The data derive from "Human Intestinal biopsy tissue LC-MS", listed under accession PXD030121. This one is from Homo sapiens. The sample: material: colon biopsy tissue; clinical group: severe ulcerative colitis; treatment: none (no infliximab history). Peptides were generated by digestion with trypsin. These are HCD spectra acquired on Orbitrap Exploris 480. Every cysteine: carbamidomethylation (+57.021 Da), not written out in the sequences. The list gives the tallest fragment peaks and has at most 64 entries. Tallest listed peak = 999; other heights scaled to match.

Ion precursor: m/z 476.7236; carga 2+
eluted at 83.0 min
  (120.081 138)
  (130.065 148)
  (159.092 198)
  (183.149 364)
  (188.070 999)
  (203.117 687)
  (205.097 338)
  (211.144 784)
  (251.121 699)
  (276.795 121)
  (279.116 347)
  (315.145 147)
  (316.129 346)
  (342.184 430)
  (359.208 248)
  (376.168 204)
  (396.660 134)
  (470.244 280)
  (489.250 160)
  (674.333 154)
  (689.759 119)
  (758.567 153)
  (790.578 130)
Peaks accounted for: immonium F = 120.081, immonium W = 159.092, y1 = 205.097, a2 = 251.121, b2 = 279.116, y2-H2O = 315.145, y2-NH3 = 316.129, int. MPI = 342.184, b3 = 376.168, int. PIMQ = 470.244, b4 = 489.250, y5 = 674.333
Call: FMPIMQW, probability 98%
PTMs: none
Molecular formula: C46H65N9O9S2
Mass error: -2.1 ppm
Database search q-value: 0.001
Precursor neutral mass: 951.433 Da
Peptide ends: one end was not made by the enzyme
Residues whose order the peaks leave open: F1-M2, M5-Q6